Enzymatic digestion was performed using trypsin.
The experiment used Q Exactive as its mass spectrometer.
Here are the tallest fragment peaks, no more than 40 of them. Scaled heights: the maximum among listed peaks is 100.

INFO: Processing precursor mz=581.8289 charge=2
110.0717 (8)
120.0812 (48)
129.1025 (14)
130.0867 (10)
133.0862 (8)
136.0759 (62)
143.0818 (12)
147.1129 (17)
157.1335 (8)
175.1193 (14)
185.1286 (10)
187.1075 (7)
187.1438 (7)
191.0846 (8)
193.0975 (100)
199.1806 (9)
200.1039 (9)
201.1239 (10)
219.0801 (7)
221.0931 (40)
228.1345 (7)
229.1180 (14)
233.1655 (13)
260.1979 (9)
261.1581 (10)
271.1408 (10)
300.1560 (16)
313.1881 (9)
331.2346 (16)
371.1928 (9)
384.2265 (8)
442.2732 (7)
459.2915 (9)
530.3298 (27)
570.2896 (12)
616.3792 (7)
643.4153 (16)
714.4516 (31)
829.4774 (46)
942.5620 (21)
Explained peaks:
193.10: a2+
136.08: Imm-Y
829.48: y8+
221.09: b2+
714.45: y7+
530.33: y5+
942.56: y9+
147.11: y1+
300.16: LDA internal
643.42: y6+
331.23: y3+
129.10: y1-H2O+
229.12: LD internal
271.14: AQA internal
201.12: LD-CO internal
185.13: AL internal
130.09: y1-NH3+
459.29: y4+
313.19: LAQ internal
200.10: AQ internal
371.19: DALA internal
260.20: y2+
384.23: ALAQ internal
157.13: AL-CO internal
Match: GYLDALAQALK
Estimated confidence: near certain, 99%
Modifications: none; Elemental formula: C53H87N13O16; Monoisotopic mass: 1161.6394 Da; Error: +3.3 ppm; Backbone bonds with an ion: 9 of 10; Order taken from the database: G1-Y2